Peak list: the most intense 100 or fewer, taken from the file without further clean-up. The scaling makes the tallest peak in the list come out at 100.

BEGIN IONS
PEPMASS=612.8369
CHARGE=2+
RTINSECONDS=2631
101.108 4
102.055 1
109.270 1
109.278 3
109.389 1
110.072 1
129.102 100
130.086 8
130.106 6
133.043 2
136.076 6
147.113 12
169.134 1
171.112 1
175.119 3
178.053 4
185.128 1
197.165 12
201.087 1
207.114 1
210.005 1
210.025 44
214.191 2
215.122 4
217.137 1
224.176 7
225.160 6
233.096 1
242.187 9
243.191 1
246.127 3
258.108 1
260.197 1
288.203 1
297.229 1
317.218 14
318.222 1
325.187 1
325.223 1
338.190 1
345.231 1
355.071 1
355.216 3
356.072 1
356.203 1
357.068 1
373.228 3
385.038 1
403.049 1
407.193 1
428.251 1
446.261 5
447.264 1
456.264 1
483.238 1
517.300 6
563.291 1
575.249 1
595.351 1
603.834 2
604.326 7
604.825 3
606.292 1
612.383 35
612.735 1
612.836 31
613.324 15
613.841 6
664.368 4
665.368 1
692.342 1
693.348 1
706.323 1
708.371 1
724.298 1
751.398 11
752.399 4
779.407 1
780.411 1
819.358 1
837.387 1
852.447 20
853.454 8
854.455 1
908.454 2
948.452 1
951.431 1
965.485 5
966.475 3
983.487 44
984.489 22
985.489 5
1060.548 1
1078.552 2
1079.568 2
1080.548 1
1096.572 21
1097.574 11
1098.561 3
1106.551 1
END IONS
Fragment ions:
y1 +K 147.113
y2 +L 260.197
y3 +G 317.218
y4 +E 446.261
y5 +A 517.300
y6 +F 664.368
y7 +S 751.398
y8 +T 852.447
y9 +M 983.487
y10 +L 1096.572
b2 +KL 242.187
b3 +M 373.228
b6 +TSF 708.371
b7 +A 779.407
b8 +E 908.454
b9 +G 965.485
b9^2 483.238
b10 +L 1078.552
y1-18 129.102
y1-17 130.086
y4-18 428.251
b2-18 224.176
b2-17 225.160
b3-18 355.216
b3-17 356.203
b4-18 456.264
b9-17 948.452
b10-18 1060.548
a1 101.108
a2 214.191
a3 345.231
parent-18^2 603.834
parent-17^2 604.326
parent^2 612.836
internal GL 171.112
internal AE 201.087
internal MT 233.096
internal AEG 258.108
internal TSFA 407.193
imm(E) 102.055
y1-18 iso1 130.106
b2 iso1 243.191
y3 iso1 318.222
y4 iso1 447.264
parent-17^2 iso1 604.825
y6 iso1 665.368
y7 iso1 752.399
b7 iso1 780.411
y8 iso1 853.454
y8 iso2 854.455
y9 iso1 984.489
y9 iso2 985.489
y10 iso1 1097.574
Peptide call: KLMTSFAEGLK (firm)
Calculated mass: 1223.6584 Da
Precursor error: +0.7 ppm
Matched intensity: 70%
Bonds covered: 10 of 10
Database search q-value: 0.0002
Measured neutral mass: 1223.659 Da
Order not fixed by the main ion series: none

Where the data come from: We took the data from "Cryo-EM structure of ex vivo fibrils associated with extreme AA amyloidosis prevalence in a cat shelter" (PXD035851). The sample derives from Felis catus. Conditions of this sample: strain: domestic short hair; material: kidney; health: AA amyloidosis with renal failure; setting: animal shelter. Protease: trypsin. Precursors were fragmented using HCD; instrument: Q Exactive.